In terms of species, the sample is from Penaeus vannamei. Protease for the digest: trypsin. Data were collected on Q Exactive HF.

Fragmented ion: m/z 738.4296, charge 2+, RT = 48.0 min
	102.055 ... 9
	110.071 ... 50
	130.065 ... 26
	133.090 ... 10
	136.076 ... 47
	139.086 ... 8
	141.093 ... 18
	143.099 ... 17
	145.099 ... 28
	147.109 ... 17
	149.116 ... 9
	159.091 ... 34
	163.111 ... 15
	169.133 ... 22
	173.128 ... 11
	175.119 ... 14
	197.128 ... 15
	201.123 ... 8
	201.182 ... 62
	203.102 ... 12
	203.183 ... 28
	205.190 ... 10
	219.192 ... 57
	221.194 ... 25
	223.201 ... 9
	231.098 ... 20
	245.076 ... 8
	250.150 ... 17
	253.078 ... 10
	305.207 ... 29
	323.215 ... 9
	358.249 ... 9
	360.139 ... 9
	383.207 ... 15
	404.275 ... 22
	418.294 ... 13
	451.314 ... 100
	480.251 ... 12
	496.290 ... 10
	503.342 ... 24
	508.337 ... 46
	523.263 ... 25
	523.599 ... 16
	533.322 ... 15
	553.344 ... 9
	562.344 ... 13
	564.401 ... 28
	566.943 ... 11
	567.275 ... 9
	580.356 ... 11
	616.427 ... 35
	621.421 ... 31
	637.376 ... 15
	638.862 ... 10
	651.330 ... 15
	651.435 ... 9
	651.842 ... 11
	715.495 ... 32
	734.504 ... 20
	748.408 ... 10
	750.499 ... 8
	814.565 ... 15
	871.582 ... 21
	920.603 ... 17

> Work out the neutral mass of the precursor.
1474.845 Da, found by subtracting 1.00728 from the m/z and multiplying the difference by 2.

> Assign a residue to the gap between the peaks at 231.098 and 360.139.
The difference is 129.041, which corresponds to glutamate (E), residue mass 129.043.

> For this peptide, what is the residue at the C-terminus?
Lysine [K].

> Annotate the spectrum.
102.055 imm. E | 159.091 imm. W | 203.102 a2 | 231.098 b2 | 360.139 b3 | 383.207 int. PVW | 451.314 y1 | 496.290 int. PVWL | 508.337 y2 | 621.421 y3 | 734.504 y4

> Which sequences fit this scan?
1) TEEPVWLLGK[iTRAQ8plex]	firm

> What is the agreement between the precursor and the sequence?
m/z (calc) = 738.4242; error = +7.3 ppm.